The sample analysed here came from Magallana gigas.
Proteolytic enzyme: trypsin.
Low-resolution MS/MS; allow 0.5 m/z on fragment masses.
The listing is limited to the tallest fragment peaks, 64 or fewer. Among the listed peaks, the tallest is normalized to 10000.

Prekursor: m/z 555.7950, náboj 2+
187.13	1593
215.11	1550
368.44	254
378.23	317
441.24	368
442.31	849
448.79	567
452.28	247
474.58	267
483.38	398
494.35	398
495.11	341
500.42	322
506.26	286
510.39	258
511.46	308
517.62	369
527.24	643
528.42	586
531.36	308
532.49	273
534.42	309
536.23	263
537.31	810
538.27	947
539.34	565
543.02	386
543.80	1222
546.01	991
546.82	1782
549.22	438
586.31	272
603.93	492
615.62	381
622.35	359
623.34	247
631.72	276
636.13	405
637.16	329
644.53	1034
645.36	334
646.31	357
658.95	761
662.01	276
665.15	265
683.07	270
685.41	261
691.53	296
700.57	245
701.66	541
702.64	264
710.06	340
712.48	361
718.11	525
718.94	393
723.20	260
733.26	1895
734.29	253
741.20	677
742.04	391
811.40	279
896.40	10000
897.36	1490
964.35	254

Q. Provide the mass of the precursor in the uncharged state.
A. The expression (m/z − 1.00728) × 2 evaluates to 1109.575 Da.

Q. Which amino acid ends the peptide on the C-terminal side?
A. K, that is, lysine.

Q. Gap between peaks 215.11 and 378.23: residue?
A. Gap: 163.12 | Match: tyrosine (Y) | Residue mass: 163.06

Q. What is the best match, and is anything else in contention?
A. TLYSDWVVK (confident)

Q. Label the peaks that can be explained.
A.
y4 531.36
y5 +D 646.31
y6 +S 733.26
y7 +Y 896.40
b2 +TL 215.11
b3 +Y 378.23
b8 964.35
a2 187.13
p-H2O 2+ 546.82
y6 isotope 734.29
y7 isotope 897.36

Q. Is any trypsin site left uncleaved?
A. It has none.

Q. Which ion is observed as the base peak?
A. m/z 896.40 represents y7, namely the last 7 residues (YSDWVVK), charge 1+.

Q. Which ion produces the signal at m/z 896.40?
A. Assignment for m/z 896.40: y7, i.e. the last 7 residues (YSDWVVK), charge 1+.

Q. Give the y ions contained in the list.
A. y4, y5, y6 and y7.